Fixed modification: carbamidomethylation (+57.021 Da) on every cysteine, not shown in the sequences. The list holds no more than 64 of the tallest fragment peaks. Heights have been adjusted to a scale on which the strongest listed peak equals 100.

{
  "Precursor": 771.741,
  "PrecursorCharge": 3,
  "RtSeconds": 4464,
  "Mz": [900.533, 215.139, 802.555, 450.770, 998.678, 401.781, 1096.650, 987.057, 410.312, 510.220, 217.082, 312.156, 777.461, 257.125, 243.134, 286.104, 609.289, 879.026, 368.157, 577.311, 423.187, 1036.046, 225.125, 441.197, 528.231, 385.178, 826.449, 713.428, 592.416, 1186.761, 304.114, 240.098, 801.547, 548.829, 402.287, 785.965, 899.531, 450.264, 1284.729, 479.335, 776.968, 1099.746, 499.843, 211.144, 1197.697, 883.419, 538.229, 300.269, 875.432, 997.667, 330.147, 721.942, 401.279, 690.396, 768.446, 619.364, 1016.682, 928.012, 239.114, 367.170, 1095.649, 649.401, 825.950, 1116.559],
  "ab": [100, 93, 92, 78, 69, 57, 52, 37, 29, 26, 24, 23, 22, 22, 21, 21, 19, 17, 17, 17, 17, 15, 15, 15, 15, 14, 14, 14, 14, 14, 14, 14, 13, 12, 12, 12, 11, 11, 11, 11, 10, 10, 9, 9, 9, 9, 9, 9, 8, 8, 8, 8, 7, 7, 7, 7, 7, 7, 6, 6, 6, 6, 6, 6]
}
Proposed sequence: ELSESVQQQSTPVPLIS[+79.9663]PK[+4.0251]R[+6.0201] - 0.99
Mods: phosphorylation on S17, a SILAC label on K19 and a heavy SILAC label on R20
Molecular formula: C90[13C]6H160[2H]4N27O36P
Calculated mass: 2312.2022 Da
Intensity explained: 76%
Backbone bonds with an ion: 9 of 19
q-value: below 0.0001
Source protein: MYND-type zinc finger-containing chromatin reader ZMYND8 (ZMYND8, Q9ULU4)
Organism: Homo sapiens
Measured neutral mass: 2312.201 Da
Residues whose order the peaks leave open: E1-L2, S3-E4, S5-Q9, P12-V13, P14-L15, P18-R20
Fragment matches: internal-PL = 211.144 | a2 = 215.139 | internal-SE = 217.082 | b2-H2O = 225.125 | b2 = 243.134 | internal-QQ = 257.125 | internal-SES-H2O = 286.104 | internal-SES = 304.114 | b3-H2O = 312.156 | y7-H3PO4(2+) = 401.781 | y3 = 410.312 | b4-H2O = 441.197 | y7(2+) = 450.770 | y4-H3PO4 = 479.335 | y9-H3PO4(2+) = 499.843 | b5-H2O = 528.231 | y9(2+) = 548.829 | y4 = 577.311 | y5-H3PO4 = 592.416 | y5 = 690.396 | y13-H3PO4(2+) = 721.942 | y14-H3PO4(2+) = 785.965 | y7-H3PO4 = 802.555 | y14-H2O(2+) = 825.950 | y14-NH3(2+) = 826.449 | y16-H3PO4(2+) = 879.026 | b8-H2O = 883.419 | y7 = 900.533 | y16(2+) = 928.012 | y18-H3PO4(2+) = 987.057 | y9-H3PO4 = 998.678 | y18(2+) = 1036.046 | y9 = 1096.650 | y11-H3PO4 = 1186.761 | y10 = 1197.697 | y11 = 1284.729

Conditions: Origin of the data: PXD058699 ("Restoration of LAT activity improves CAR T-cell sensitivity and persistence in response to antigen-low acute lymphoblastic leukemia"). Source species: Homo sapiens. Sample conditions: strain: Jurkat (CD22BBz CAR clone) co-incubated with NALM6; material: cells; time: 15 min co-incubation; extract: phosphopeptides (TiO2 and Fe-NTA enrichment); fraction: high pH fraction 5. Cleaved with trypsin. Fragmentation: HCD; instrument: Q Exactive HF-X.